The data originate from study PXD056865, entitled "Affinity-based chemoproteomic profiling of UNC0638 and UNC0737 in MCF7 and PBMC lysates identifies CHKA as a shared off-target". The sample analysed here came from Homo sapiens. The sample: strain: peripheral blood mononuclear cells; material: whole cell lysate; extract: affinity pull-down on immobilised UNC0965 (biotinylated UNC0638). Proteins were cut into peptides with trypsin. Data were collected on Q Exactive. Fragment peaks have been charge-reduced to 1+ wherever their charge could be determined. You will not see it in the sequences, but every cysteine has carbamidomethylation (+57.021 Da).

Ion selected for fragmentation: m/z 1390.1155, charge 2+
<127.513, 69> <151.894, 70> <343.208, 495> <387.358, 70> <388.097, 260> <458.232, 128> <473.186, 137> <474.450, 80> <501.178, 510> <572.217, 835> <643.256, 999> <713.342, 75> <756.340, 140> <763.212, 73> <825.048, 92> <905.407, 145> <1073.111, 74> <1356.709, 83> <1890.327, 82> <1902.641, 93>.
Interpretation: (+42.01)-DDDIAALVVDNGSGMCKAGFAGDDAPR
ID confidence: 90%
Mods: acetylation on the N-terminus | Elemental formula: C114H179N33O44S2 | Monoisotopic mass: 2778.2225 Da | Precursor mass error: -2.2 ppm | Matched intensity: 81% | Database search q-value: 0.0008 | Species: Homo sapiens
Interpreted peaks:
y3+ 343.208
b3+ 388.097
y4+ 458.232
a4+ 473.186
b4+ 501.178
b5+ 572.217
b6+ 643.256
b7+ 756.340
y9+ 905.407